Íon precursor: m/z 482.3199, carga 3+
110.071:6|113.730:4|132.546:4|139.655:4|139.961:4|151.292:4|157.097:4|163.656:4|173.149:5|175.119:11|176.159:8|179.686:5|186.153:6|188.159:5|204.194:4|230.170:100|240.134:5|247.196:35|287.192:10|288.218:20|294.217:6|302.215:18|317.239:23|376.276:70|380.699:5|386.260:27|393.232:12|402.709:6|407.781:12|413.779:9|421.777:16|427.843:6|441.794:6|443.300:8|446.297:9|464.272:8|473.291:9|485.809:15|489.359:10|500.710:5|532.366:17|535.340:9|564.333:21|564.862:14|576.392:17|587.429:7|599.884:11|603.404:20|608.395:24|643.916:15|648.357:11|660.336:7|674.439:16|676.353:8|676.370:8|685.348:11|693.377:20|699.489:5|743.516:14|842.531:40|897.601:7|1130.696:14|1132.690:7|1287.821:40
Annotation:
tag ion: 230.170
b1++: 294.217
y1: 376.276
b3++: 386.260
b4++: 421.777
b6++: 485.809
y3: 532.366
b7++: 535.340
b1: 587.429
y4: 603.404
y5: 674.439
a3: 743.516
Leading candidate: (tmt)-K(tmt)P(ox)AAAGVK(tmt)
Est. probability: 75%
Other contenders: n/a
Precursor neutral mass: 1443.938 Da

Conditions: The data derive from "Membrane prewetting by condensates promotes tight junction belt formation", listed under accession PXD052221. The sample originates from Canis lupus familiaris. Sample details: strain: MDCK-II. Digestion: trypsin. The measurements were made on Orbitrap Fusion Lumos.